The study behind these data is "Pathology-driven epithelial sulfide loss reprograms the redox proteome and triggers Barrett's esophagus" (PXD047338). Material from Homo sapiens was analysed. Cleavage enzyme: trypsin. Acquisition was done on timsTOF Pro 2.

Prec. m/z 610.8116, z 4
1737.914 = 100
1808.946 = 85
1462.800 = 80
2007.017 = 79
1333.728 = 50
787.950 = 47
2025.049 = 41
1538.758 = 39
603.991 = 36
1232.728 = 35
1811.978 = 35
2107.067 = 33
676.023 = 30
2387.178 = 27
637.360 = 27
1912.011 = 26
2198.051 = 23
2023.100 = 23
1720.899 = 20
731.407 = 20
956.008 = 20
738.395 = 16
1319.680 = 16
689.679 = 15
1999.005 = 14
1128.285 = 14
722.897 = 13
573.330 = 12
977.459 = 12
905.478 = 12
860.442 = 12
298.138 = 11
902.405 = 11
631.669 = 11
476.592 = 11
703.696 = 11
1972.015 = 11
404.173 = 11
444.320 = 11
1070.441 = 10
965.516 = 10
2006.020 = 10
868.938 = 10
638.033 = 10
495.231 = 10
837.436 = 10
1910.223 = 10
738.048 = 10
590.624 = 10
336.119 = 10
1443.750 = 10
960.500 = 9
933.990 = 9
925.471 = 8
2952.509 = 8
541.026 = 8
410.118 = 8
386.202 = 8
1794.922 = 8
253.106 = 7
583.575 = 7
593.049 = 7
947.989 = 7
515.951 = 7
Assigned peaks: 573.33 = y9++ | 1333.73 = y11 | 731.41 = y12++ | 787.95 = y13++ | 1737.91 = y14 | 1808.95 = y15 | 738.05 = y19+++ | 722.90 = y12-NH3++ | 1720.90 = y14-NH3 | 860.44 = y14-H2O++ | 2006.02 = y17-H2O | 2007.02 = y17-NH3 | 2107.07 = y18-H2O | 298.14 = b3-H2O | 336.12 = TAM[Dioxidation] internal
Putative IDs: {"EVSTNTAM[Dioxidation]IQTSKTEITELRR": "toss-up"}
Neutral mass: 2439.217 Da